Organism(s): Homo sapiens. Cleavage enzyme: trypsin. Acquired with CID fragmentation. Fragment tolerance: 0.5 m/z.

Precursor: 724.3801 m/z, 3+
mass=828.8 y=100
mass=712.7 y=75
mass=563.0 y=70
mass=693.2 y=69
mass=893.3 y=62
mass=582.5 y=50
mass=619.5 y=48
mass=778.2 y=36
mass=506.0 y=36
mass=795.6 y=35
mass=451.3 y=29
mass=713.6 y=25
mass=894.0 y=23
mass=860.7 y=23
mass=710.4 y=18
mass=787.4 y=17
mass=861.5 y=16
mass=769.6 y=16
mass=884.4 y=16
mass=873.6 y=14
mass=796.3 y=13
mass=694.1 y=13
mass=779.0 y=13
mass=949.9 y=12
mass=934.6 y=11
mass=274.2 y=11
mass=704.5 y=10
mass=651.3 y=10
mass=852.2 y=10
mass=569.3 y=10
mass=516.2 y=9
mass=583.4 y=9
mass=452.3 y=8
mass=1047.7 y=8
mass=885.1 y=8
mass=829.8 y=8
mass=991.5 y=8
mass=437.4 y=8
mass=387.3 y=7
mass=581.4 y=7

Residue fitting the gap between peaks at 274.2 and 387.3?
Gap: 113.1 | Match: leucine or isoleucine (L/I) | Residue mass: 113.1

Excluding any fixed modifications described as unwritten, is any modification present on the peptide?
Yes - a TMTpro tag on K16.

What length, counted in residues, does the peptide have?
The peptide is 16 residues long.

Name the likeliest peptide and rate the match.
SDALETLGFLNHYQMK[TMTpro] - 99%

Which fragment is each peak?
828.8,y11^2
563.0,y6^2
693.2,y8^2
893.3,y12^2
582.5,y2
619.5,y7^2
778.2,y10^2
506.0,y5^2
795.6,b14^2
451.3,y1
710.4,y3
787.4,b8
873.6,y4
949.9,y13^2
934.6,b9
274.2,b3
516.2,b5
583.4,y2 13C
452.3,y1 13C
1047.7,b10
437.4,y4^2
387.3,b4
581.4,b11^2

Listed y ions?
y1, y2, y3, y4, y5, y6, y7, y8, y10, y11, y12 and y13.

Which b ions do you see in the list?
b3, b4, b5, b8, b9, b10, b11 and b14.

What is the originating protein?
Heterogeneous nuclear ribonucleoprotein L (HNRNPL, P14866), residues 553 to 568.